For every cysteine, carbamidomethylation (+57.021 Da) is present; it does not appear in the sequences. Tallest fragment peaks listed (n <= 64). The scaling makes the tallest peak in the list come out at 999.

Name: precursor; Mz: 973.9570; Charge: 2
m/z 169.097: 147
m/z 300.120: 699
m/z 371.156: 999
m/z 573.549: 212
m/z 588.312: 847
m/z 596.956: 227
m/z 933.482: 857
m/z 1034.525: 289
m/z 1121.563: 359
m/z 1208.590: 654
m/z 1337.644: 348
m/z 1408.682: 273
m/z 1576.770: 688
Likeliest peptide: APSDPAAESSTPTFPTTGGR
Reliability: 0.90
Alternative assignments: none
PTMs: none
Molecular formula: C82H127N23O32
Calculated mass: 1945.9017 Da
Explained intensity: 93%
Backbone bonds with an ion: 9 of 19
Order not shown by the fragments: A1-P2, S3-D4, P5-A6, P12-F14, P15-R20
Ions assigned:
  371.156 b4
  933.482 y9
  588.312 y6
  300.120 int. PSD
  1576.770 y16
  1208.590 y12
  1121.563 y11
  1337.644 y13
  1034.525 y10
  1408.682 y14
  169.097 b2

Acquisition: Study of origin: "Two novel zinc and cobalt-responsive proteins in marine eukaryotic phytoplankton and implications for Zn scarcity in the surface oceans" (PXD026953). Recorded for this sample: organism: Thalassiosira pseudonana; strain: CCMP1335; material: whole cells; treatment: cobalt added (no zinc); time: log phase; medium: EDTA-buffered trace metal seawater medium. The peptides come from proteins digested with trypsin. For these measurements the instrument was Q Exactive.